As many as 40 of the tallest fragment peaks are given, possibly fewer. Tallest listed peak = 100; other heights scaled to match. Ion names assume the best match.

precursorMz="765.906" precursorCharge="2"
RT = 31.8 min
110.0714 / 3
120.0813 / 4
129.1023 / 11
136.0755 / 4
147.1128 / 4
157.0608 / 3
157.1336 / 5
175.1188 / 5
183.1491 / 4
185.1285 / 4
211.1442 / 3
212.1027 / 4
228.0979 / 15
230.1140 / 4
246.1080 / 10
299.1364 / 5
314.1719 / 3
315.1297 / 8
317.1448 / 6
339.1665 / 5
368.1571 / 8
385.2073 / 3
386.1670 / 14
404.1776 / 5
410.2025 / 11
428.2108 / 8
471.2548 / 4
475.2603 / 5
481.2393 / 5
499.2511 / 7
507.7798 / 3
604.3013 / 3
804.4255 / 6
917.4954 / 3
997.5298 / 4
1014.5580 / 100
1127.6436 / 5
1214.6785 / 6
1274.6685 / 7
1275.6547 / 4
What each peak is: y1 +R = 175.12, y4 +AQT = 475.26, y5 +E = 604.30, y7 +SI = 804.43, y8 +L = 917.50, y9 +P = 1014.56, y9(2+) = 507.78, y10 +I = 1127.64, y11 +S = 1214.68, b3 +SSA = 246.11, b4 +A = 317.14, b5 +S = 404.18, y9-NH3 = 997.53, b2-H2O = 157.06, b3-H2O = 228.10, b4-H2O = 299.14, b5-H2O = 386.17, b6-H2O = 499.25, int. IP-CO = 183.15, int. IP = 211.14, int. QT-H2O = 212.10, int. QT = 230.11, int. IEA = 314.17
Putative IDs: {"SSAASIPLSIEAQTR": "99%"}
Modifications: none | Chemical formula: C64H111N19O24 | Bonds covered: 9 of 14 | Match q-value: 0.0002 | Neutral mass: 1529.797 Da

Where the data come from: Enzyme: trypsin. The data come from Q Exactive.